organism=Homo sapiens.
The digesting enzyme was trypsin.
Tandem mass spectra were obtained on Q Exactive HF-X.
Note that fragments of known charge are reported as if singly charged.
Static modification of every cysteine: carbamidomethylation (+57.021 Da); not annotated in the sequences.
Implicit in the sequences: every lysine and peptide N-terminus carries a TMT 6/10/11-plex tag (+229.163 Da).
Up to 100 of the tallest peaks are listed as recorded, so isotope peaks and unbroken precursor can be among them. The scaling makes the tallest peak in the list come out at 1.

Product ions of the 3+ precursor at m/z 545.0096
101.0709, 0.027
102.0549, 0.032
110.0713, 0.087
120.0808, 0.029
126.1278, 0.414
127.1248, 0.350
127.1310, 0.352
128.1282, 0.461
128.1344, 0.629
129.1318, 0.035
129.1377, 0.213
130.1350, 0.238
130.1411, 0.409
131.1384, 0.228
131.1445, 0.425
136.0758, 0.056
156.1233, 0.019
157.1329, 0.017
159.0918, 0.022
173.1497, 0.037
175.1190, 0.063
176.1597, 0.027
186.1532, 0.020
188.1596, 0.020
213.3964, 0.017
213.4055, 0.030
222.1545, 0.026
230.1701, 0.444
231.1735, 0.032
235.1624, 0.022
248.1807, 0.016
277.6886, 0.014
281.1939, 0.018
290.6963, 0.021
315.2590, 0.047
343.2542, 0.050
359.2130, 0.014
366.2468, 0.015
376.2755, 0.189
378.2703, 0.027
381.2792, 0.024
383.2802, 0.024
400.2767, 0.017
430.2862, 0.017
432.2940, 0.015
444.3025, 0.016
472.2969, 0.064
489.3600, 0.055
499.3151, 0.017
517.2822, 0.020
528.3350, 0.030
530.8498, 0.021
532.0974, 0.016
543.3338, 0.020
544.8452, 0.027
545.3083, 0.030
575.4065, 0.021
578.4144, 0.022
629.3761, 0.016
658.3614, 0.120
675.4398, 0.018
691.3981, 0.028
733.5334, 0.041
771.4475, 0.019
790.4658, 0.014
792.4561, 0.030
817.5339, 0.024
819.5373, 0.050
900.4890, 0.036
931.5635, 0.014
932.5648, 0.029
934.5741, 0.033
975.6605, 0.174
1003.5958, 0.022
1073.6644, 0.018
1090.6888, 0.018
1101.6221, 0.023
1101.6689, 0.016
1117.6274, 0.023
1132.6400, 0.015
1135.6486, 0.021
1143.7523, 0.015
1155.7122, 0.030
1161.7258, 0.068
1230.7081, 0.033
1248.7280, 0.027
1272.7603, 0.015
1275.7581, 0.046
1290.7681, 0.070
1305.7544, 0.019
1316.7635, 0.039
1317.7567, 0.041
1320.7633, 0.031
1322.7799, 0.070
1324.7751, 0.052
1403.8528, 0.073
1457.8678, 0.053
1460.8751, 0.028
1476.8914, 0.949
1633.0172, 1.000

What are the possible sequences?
{"LEADLEKK": 0.99}

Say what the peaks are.
1633.0172: precursor | 128.1344: reporter ion | 128.1282: reporter ion | 230.1701: whole tag | 131.1445: reporter ion | 126.1278: reporter ion | 130.1411: reporter ion | 127.1310: reporter ion | 127.1248: reporter ion | 130.1350: reporter ion | 131.1384: reporter ion | 129.1377: reporter ion | 376.2755: y1 | 975.6605: y4 | 658.3614: b4 | 1290.7681: y7 | 1161.7258: y6 | 472.2969: b2 | 343.2542: b1 | 315.2590: a1 | 733.5334: y2 | 900.4890: b6 | 129.1318: reporter ion | 102.0549: imm. E | 231.1735: whole tag M+1 | 543.3338: b3 | 771.4475: b5 | 1073.6644: y5-NH3 | 1090.6888: y5 | 444.3025: a2 | 629.3761: b7(2+) | 1272.7603: y7-H2O

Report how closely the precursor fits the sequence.
With a calculated m/z of 545.0095, the error comes to +0.2 ppm.

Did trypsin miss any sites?
The missed-cleavage count is 1, with no cut after K7.